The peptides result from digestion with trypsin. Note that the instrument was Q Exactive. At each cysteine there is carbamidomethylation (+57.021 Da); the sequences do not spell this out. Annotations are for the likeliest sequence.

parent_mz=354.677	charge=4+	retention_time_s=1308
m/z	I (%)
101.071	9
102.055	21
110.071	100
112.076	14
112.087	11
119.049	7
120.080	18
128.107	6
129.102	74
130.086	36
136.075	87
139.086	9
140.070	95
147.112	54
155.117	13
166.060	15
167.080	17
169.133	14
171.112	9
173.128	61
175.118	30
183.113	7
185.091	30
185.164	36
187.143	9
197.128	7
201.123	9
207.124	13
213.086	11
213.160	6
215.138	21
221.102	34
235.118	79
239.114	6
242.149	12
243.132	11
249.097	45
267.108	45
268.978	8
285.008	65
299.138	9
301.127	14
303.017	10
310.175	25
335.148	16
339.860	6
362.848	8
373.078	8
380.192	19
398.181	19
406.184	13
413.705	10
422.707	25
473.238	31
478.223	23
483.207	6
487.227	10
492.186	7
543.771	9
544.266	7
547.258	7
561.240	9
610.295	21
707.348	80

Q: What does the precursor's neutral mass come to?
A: The value is 1414.679 Da, the product of (m/z − 1.00728) and 4.

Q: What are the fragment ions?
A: y1 +K (147.112), y2 +Y (310.175), y3 +Y (473.238), y4 +H (610.295), y5 +P (707.348), y6++ +H (422.707), y7++ +E (487.227), y8++ +I (543.771), y8+++ (362.848), y1-H2O (129.102), y1-NH3 (130.086), y7-H2O++ (478.223), b2-H2O (213.086), a1 (102.055), int. IEH (380.192), int. PHY (398.181), int. PHYY (561.240), immonium H (110.071), immonium Y (136.075)

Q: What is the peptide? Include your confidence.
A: ETVIEHPHYYK (firm)

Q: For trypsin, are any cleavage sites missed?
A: The peptide contains none.

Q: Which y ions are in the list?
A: y1, y2, y3, y4, y5, y6, y7 and y8.

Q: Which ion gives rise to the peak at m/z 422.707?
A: m/z 422.707 is labelled y6++, which refers to the last 6 residues (HPHYYK), charge 2+.

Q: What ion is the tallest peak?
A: You are looking at immonium H at m/z 110.071, which corresponds to the immonium ion of histidine.